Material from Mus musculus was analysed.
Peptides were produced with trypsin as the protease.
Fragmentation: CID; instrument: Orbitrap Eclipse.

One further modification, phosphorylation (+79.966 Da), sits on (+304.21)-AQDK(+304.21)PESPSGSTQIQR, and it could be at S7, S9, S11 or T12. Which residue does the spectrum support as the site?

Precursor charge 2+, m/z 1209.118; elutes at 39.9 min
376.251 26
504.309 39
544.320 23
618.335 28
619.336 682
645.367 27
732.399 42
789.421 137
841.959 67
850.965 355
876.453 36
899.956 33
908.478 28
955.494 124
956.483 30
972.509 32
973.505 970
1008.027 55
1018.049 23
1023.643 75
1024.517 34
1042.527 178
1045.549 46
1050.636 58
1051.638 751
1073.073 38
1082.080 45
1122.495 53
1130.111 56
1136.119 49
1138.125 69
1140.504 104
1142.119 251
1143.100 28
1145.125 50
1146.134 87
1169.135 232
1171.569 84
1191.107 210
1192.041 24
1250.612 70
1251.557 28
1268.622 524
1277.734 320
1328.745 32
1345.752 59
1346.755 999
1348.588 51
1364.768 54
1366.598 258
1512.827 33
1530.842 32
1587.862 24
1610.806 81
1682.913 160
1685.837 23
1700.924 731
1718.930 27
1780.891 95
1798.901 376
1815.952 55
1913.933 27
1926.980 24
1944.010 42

With the modification at S7, the peptide reads (+304.21)-AQDK(+304.21)PES(+79.97)PSGSTQIQR. y8 at 876.453 and y9 at 973.505: consistent with S7, not with S9. Ion evidence (y6 at 732.399, y7 at 789.421 and y9 at 973.505) fits S7, not S11. It is S7, and not T12, that fits y6 at 732.399, y7 at 789.421 and y9 at 973.505.

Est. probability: 99%
Marked peaks: 376.251 (b1), 504.309 (b2), 544.320 (y4), 619.336 (b3), 645.367 (y5), 732.399 (y6), 789.421 (y7), 850.965 (y13-H3PO4++), 876.453 (y8), 899.956 (y13++), 908.478 (y14-H3PO4++), 955.494 (y9-H2O), 956.483 (y9-NH3), 972.509 (y15-H3PO4++), 973.505 (y9), 1023.643 (a4), 1042.527 (y10-H3PO4), 1051.638 (b4), 1073.073 (b15-H3PO4++), 1122.495 (y10-H2O), 1140.504 (y10), 1171.569 (y11-H3PO4), 1268.622 (y12-H3PO4), 1277.734 (b6), 1346.755 (b7-H3PO4), 1348.588 (y12-H2O), 1366.598 (y12), 1530.842 (b9-H3PO4), 1587.862 (b10-H3PO4), 1610.806 (b9-H2O), 1685.837 (b10), 1700.924 (y13-H3PO4), 1780.891 (y13-H2O), 1798.901 (y13), 1815.952 (y14-H3PO4), 1913.933 (y14), 1944.010 (y15-H3PO4)